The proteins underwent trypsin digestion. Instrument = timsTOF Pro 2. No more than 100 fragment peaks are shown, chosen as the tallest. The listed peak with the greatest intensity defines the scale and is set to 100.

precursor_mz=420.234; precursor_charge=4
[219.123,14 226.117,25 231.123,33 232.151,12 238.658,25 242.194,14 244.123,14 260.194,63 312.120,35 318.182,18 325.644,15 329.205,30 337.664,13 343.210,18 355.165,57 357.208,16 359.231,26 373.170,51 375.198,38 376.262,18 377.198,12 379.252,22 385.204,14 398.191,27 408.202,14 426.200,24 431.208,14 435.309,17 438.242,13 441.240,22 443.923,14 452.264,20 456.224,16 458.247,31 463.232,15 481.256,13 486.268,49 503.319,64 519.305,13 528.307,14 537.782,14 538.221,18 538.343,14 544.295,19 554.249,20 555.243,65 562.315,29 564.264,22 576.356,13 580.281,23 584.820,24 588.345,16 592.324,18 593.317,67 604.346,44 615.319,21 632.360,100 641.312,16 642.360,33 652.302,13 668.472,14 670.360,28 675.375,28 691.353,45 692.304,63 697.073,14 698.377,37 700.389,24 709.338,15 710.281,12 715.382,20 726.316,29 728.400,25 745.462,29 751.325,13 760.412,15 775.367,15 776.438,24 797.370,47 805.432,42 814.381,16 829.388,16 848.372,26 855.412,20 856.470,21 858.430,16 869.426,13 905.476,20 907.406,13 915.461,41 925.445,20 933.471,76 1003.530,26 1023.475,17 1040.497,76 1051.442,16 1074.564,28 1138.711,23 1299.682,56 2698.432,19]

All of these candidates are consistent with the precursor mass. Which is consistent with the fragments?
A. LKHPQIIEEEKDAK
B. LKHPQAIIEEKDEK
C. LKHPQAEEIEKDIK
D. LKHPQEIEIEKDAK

It is C, LKHPQAEEIEKDIK. Matching b and y ions: 6 for A, 6 for B, 10 for C and 5 for D.

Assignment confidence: 99%
What each peak is: 260.194 (y2) | 503.319 (y4) | 632.360 (y5) | 1003.530 (y8) | 1074.564 (y9) | 537.782 (y9²⁺) | 1299.682 (y11) | 379.252 (b3) | 604.346 (b5) | 933.471 (b8) | 357.208 (y3-H2O) | 856.470 (y7-H2O) | 915.461 (b8-H2O) | 576.356 (a5) | 905.476 (a8) | 373.170 (internal EKD) | 426.200 (internal PQAE) | 555.243 (internal PQAEE)